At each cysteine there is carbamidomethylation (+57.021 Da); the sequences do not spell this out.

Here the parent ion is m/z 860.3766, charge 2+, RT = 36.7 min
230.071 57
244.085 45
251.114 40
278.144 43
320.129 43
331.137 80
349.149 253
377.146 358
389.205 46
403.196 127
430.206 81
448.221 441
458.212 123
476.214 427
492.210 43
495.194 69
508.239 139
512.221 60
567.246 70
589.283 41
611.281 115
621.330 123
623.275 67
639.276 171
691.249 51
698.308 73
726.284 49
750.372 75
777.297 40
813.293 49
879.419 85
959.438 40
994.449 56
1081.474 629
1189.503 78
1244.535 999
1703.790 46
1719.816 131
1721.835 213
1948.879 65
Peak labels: 508.239 is y4, 621.330 is y5, 750.372 is y6, 879.419 is y7, 994.449 is y8, 1081.474 is y9, 1244.535 is y10, 377.146 is b4, 476.214 is b5, 639.276 is b6, 349.149 is a4, 448.221 is a5, 611.281 is a6
Potential peptides:
  GGDFVYSDEELTEMK (prob. 0.99)
Mods: none
Chemical formula: C74H110N16O29S
Theoretical neutral mass: 1718.7345 Da
Precursor mass error: +2.4 ppm
Explained intensity: 67%
Cleavages seen: 8 of 14
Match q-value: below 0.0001
Protein match: PF03932 family protein CutC (cutC, A0A1M7DJU1)
Residues: 64-78
Stretches of unproven order: G1-F4, T12-K15

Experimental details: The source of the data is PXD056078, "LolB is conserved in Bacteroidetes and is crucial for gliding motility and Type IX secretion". The analysed material came from Flavobacterium johnsoniae. Proteolysis was carried out with trypsin. Analysis was carried out on timsTOF Pro.